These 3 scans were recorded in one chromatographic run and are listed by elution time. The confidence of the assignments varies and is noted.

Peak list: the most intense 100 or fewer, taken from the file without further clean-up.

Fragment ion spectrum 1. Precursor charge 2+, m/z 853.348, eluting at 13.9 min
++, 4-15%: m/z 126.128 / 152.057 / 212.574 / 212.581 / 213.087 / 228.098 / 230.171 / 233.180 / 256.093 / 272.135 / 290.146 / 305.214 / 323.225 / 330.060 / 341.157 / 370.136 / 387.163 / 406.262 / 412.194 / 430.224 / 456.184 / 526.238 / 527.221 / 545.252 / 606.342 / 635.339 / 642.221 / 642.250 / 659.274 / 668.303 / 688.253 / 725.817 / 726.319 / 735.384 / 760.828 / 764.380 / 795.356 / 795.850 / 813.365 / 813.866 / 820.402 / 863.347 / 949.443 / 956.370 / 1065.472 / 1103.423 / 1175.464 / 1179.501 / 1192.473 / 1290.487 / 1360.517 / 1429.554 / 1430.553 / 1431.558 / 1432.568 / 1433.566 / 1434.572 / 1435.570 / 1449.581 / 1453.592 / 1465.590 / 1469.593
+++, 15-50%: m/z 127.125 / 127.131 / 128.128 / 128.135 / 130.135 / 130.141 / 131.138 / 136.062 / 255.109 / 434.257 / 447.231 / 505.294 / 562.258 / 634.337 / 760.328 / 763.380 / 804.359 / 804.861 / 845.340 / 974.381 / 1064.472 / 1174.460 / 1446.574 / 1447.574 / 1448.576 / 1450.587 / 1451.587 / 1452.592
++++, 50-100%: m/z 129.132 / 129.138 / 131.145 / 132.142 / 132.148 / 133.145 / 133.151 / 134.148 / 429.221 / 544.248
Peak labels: 642.221 y5, 434.257 b1 +[+304.2071]-E, 1064.472 b5, 1179.501 b6 +D, 429.221 y4-H3PO4, 544.248 y5-H3PO4, 1174.460 y9-H3PO4, 659.274 b2-H2O, 406.262 a1, 804.359 prec-H3PO4^2, 305.214 intact tag, 126.128 tag reporter, 127.125 tag reporter, 127.131 tag reporter, 128.128 tag reporter, 128.135 tag reporter, 129.132 tag reporter, 129.138 tag reporter, 130.135 tag reporter, 130.141 tag reporter, 131.138 tag reporter, 131.145 tag reporter, 132.142 tag reporter, 132.148 tag reporter, 133.145 tag reporter, 133.151 tag reporter, 134.148 tag reporter, 430.224 y4-H3PO4 13C, 545.252 y5-H3PO4 13C, 804.861 prec-H3PO4^2 13C, 1065.472 b5 13C, 1175.464 y9-H3PO4 13C
Best match: [+304.2071]-EY[+79.9663]LC[+58.0055]LDNS[+79.9663]AR [very likely, 90%]
Source protein: Cell surface hyaluronidase (Cemip2, Q5FWI3) | Position in protein: 747-756

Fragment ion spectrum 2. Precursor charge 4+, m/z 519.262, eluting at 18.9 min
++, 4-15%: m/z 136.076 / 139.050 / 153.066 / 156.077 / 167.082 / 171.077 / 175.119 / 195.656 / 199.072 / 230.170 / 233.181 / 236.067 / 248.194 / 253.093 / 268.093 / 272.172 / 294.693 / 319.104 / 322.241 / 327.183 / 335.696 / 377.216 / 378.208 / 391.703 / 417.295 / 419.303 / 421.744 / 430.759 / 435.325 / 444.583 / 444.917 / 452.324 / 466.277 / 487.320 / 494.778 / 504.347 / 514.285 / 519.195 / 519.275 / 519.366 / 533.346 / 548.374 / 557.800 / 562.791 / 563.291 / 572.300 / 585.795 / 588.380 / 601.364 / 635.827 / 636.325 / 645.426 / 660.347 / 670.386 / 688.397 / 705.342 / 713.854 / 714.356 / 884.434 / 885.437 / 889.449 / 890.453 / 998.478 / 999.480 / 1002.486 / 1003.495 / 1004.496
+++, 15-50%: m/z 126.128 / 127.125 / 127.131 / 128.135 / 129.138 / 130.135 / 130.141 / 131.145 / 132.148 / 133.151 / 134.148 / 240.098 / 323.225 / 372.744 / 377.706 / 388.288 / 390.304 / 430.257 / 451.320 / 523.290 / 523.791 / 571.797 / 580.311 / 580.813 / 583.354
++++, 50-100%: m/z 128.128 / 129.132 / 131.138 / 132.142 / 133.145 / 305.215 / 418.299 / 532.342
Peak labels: 451.320 y1 +K(tmtpro), 588.380 y2 +H, 294.693 y2^2, 372.744 y3^2 +R, 430.257 y4^2 +D, 494.778 y5^2 +E, 523.290 y6^2 +G, 580.311 y7^2 +N, 418.299 b1 +(tmtpro)-L, 532.342 b2 +N, 421.744 y4-NH3^2, 514.285 y6-H2O^2, 571.797 y7-NH3^2, 635.827 y8-H2O^2, 601.364 b3-H3PO4, 688.397 b4-H3PO4, 390.304 a1, 504.347 a2, 305.215 intact tag, 126.128 tag reporter, 127.125 tag reporter, 127.131 tag reporter, 128.128 tag reporter, 128.135 tag reporter, 129.132 tag reporter, 129.138 tag reporter, 130.135 tag reporter, 130.141 tag reporter, 131.138 tag reporter, 131.145 tag reporter, 132.142 tag reporter, 132.148 tag reporter, 133.145 tag reporter, 133.151 tag reporter, 134.148 tag reporter, 419.303 b1 13C, 430.759 y4^2 13C, 452.324 y1 13C, 523.791 y6^2 13C, 533.346 b2 13C, 572.300 y7-NH3^2 13C, 580.813 y7^2 13C, 636.325 y8-H2O^2 13C
Best match: (tmtpro)-LNS(ph)SENGEDRHK(tmtpro) [toss-up, 55%]; alternatively (tmtpro)-LNSS(ph)ENGEDRHK(tmtpro) [toss-up, 45%]
Source protein: Arginine/serine-rich coiled-coil protein 2 (Rsrc2, A2RTL5) | Position in protein: 43-54

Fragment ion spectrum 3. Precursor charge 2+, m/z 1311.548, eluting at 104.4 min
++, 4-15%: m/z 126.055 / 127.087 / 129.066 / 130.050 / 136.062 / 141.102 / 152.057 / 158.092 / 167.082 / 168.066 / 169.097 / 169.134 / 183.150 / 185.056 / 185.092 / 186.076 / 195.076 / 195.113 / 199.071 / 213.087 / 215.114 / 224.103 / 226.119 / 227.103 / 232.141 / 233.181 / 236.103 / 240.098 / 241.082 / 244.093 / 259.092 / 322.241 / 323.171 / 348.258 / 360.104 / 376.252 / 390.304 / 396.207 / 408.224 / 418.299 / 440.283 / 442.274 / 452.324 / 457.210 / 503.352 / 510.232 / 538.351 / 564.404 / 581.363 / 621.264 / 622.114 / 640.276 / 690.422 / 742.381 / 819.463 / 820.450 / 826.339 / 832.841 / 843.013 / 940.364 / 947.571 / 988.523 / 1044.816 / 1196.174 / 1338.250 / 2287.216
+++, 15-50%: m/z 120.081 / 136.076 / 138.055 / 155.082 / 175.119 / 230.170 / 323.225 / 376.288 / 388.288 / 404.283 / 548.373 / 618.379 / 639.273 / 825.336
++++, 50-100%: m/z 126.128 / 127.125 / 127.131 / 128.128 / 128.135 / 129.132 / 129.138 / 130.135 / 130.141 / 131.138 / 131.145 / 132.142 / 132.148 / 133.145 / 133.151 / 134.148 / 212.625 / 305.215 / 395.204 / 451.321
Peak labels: 175.119 y1 +R, 232.141 y2 +G, 395.204 y3 +Y, 510.232 y4 +D, 639.273 y5 +E, 825.336 y7 +AD, 940.364 y8 +D, 404.283 b1 +(tmtpro)-V, 503.352 b2 +V, 618.379 b3 +D, 158.092 y1-NH3, 215.114 y2-NH3, 621.264 y5-H2O, 376.288 a1, 360.104 int(DED), 120.081 immonium F, 136.076 immonium Y, 305.215 intact tag, 126.128 tag reporter, 127.125 tag reporter, 127.131 tag reporter, 128.128 tag reporter, 128.135 tag reporter, 129.132 tag reporter, 129.138 tag reporter, 130.135 tag reporter, 130.141 tag reporter, 131.138 tag reporter, 131.145 tag reporter, 132.142 tag reporter, 132.148 tag reporter, 133.145 tag reporter, 133.151 tag reporter, 134.148 tag reporter, 396.207 y3 13C, 640.276 y5 13C, 826.339 y7 13C
Best match: (tmtpro)-VVDYS(ph)QFQESDDADEDYGR [likely, 75%]; alternatively (tmtpro)-VVDY(ph)SQFQESDDADEDYGR [long shot, 15%]; alternatively (tmtpro)-VVDYSQFQES(ph)DDADEDYGR [long shot, 5%]
Source protein: Nuclear ubiquitous casein and cyclin-dependent kinase substrate 1 (Nucks1, Q80XU3) | Position in protein: 10-28

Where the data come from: Sample: Mus musculus. Cells were lysed, digested, desalted and labelled with TMT16, then pooled. The pool was separated by high-pH HPLC into 40 fractions concatenated to 20. Phosphopeptides were enriched with TiO2 and analysed on a Q Exactive HF. Recorded for this sample: run type: fraction series; material: leukemia cells from xenograft; health: CRLF2-rearranged Ph-like B-cell acute lymphoblastic leukemia; treatment: ruxolitinib in vivo; extract: TiO2 phosphopeptide enrichment; mixed channels: ruxolitinib 0, 3, 7, 28, 56 days in two xenograft models; fraction: 9. Cleavage enzyme: trypsin. For these measurements the instrument was Q Exactive HF and fragmentation was done by HCD.